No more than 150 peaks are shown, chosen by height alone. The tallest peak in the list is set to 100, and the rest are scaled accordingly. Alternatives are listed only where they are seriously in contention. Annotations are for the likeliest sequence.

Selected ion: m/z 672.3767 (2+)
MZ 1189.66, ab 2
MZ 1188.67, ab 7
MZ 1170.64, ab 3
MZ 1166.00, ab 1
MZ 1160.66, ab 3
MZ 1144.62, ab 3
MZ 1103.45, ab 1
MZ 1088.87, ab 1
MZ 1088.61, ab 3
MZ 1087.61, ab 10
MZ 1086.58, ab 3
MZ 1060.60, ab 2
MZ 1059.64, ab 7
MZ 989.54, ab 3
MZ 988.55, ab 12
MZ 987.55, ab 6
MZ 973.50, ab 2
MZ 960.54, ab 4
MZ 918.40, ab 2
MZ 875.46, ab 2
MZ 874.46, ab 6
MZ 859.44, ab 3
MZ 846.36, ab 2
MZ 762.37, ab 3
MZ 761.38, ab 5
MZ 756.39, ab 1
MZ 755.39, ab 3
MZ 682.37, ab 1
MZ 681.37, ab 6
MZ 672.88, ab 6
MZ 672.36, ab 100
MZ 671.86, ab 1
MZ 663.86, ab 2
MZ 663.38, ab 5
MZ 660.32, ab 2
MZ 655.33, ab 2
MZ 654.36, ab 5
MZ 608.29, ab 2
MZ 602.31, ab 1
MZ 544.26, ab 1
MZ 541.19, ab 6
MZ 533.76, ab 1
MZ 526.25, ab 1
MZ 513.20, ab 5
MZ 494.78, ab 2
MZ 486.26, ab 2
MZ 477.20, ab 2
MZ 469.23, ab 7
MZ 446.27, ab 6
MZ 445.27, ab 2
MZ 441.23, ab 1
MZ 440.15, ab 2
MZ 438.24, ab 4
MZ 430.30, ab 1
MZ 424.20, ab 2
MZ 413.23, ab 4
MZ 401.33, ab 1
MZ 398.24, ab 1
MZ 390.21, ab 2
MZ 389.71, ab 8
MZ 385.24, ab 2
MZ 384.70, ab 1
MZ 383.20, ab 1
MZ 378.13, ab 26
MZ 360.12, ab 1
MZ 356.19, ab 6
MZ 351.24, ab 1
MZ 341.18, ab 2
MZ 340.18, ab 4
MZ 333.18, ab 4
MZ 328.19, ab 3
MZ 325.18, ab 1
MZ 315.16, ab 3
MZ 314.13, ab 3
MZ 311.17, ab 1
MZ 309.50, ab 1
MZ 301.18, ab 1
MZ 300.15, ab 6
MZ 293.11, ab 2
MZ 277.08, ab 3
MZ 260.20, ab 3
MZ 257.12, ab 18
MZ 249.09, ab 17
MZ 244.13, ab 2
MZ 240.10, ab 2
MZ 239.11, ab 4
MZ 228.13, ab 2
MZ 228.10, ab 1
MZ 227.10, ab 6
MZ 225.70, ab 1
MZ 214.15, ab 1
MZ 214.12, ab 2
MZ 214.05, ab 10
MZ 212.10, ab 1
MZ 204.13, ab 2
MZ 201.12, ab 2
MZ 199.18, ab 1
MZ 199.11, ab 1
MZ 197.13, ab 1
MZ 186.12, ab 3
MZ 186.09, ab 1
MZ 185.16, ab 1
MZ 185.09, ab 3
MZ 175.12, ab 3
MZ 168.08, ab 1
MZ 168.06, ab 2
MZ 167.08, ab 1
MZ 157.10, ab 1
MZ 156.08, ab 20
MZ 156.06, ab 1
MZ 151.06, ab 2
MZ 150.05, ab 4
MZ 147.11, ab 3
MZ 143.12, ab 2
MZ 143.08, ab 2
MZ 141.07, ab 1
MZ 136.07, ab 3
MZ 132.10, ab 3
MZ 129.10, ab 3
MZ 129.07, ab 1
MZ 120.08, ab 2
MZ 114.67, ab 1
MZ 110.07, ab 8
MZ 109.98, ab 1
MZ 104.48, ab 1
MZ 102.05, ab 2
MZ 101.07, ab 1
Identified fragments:
- immonium Q, 101.07
- immonium E, 102.05
- immonium H, 110.07
- y1, 156.08
- y2-H2O, 239.11
- y2, 257.12
- y3, 356.19
- b3, 383.20
- b7^2, 389.71
- b7^2+i, 390.21
- b8^2, 438.24
- b9-NH3^2, 486.26
- b9^2, 494.78
- y6, 663.38
- prec-NH3^2, 663.86
- b6, 681.37
- b6+i, 682.37
- b9, 988.55
- b10, 1087.61
- b11-H2O, 1170.64
- b11, 1188.67
Candidate: RPEGQLPPIVTH - 99%
Modified residues: none | Mass error: +2.3 ppm | Share of listed intensity explained: 24% | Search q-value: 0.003 | Cleavage: one end was not made by the enzyme

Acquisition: Digested with trypsin. MS/MS fragmentation: HCD.